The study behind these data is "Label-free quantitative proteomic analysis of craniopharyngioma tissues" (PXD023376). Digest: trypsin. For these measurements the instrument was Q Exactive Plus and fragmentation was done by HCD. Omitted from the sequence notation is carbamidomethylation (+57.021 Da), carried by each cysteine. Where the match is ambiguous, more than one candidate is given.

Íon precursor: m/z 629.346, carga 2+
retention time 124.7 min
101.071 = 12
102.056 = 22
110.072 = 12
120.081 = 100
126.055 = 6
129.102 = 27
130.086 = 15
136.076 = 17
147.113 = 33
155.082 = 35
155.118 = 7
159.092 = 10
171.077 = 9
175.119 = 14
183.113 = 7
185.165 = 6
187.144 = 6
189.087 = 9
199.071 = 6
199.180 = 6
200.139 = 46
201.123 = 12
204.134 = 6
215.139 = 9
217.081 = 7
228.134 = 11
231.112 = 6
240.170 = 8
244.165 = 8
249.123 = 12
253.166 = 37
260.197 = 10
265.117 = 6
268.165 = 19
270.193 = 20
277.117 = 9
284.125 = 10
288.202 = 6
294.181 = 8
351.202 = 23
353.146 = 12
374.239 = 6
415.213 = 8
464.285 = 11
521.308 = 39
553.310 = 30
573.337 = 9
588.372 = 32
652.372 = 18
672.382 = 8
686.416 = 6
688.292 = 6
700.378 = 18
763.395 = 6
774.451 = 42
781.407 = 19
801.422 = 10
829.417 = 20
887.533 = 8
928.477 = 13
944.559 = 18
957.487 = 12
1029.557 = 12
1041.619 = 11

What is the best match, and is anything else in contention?
ESPGLWGASILK, 0.99

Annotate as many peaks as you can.
102.056: a1, 129.102: y1-18, 130.086: y1-17, 147.113: y1, 159.092: imm(W), 189.087: a2, 199.071: b2-18, 217.081: b2, 260.197: y2, 268.165: int. PGL, 353.146: b4-18, 521.308: y10(2+), 588.372: y6, 774.451: y7, 887.533: y8, 944.559: y9, 1041.619: y10
Probable second peptide in the scan: IRPGEFEQFESTIGFK, charge 3, m/z 628.99; its peaks: 270.193: b2, 294.181: y2, 351.202: y3, 464.285: y4, 553.310: b5, 700.378: b6, 781.407: y7, 829.417: b7, 928.477: y8